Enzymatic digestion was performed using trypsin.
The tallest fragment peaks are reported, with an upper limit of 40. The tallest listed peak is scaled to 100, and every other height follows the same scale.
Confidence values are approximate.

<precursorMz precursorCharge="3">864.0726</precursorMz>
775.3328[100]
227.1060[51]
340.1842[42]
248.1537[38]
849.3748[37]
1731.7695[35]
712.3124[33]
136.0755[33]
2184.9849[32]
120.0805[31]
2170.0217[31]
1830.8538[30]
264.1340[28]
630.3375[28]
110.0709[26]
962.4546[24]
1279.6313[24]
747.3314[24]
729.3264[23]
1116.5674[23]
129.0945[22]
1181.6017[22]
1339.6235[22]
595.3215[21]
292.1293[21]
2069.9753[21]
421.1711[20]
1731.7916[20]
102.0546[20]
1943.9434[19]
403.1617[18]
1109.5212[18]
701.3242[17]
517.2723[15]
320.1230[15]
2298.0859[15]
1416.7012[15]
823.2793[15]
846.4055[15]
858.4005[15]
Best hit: QYEPELVGTSFTEFLHSFDDTK
Estimated confidence: highly likely, 90%
Formula: C118H168N26O40 | Intensity explained: 46% | Residues the ladder does not order: Q1-Y2, P4-E5, G8-F11, T12-E13, S17-K22
Assignments:
775.3328[100] ?
227.1060[51] ?
340.1842[42] internal PEL
248.1537[38] ?
849.3748[37] y7
1731.7695[35] ?
712.3124[33] y6
136.0755[33] imm(Y)
2184.9849[32] ?
120.0805[31] imm(F)
2170.0217[31] y19
1830.8538[30] y16
264.1340[28] a2
630.3375[28] ?
110.0709[26] imm(H)
962.4546[24] y8
1279.6313[24] ?
747.3314[24] ?
729.3264[23] ?
1116.5674[23] ?
129.0945[22] ?
1181.6017[22] ?
1339.6235[22] y11
595.3215[21] ?
292.1293[21] b2
2069.9753[21] ?
421.1711[20] b3
1731.7916[20] y15
102.0546[20] imm(E)
1943.9434[19] y17
403.1617[18] b3-H2O
1109.5212[18] y9
701.3242[17] ?
517.2723[15] ?
320.1230[15] ?
2298.0859[15] ?
1416.7012[15] ?
823.2793[15] ?
846.4055[15] ?
858.4005[15] precursor-NH3+++